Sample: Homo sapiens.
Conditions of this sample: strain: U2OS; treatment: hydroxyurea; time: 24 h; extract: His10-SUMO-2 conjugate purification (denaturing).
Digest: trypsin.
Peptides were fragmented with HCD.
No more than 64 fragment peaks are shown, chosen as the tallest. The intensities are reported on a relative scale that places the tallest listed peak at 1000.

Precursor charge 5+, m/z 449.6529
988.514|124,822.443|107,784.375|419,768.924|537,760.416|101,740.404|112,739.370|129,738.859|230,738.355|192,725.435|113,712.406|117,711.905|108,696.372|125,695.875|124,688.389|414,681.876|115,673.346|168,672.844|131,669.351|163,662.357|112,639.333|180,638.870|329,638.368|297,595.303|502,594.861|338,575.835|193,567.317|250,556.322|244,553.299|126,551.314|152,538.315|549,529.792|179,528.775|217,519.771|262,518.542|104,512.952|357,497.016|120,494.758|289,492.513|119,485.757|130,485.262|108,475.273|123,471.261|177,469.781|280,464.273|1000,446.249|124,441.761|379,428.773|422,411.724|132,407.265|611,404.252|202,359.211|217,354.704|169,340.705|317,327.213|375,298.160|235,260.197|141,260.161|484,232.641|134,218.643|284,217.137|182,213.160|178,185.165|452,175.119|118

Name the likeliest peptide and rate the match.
{"GLRHMIGGFSLHQRIHSGLK": 0.99}

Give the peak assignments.
232.641: b4^2; 260.197: y2; 298.160: b5^2; 327.213: b3; 354.704: b6^2; 359.211: y9^3; 404.252: y4; 411.724: b8^2; 446.249: prec-17^5; 464.273: b4; 469.781: y8^2; 485.262: b9^2; 512.952: y14^3; 519.771: b10-18^2; 528.775: b10^2; 529.792: y9-17^2; 538.315: y9^2; 594.861: y10^2; 638.368: y11^2; 638.870: y11^2 iso1; 662.357: b18^3; 711.905: y12^2; 712.406: y12^2 iso1; 740.404: y13^2; 760.416: y14-17^2; 768.924: y14^2; 822.443: b8

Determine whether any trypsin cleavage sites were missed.
Cleavage did not occur after R3 and R14; the total is 2.

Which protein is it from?
Zinc finger protein 445 (ZNF445, P59923), residues 436 to 455.

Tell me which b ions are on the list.
b3, b4, b5, b6, b8, b9, b10 and b18.

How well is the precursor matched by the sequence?
The calculated m/z comes out at 449.6517, for an error of +2.6 ppm.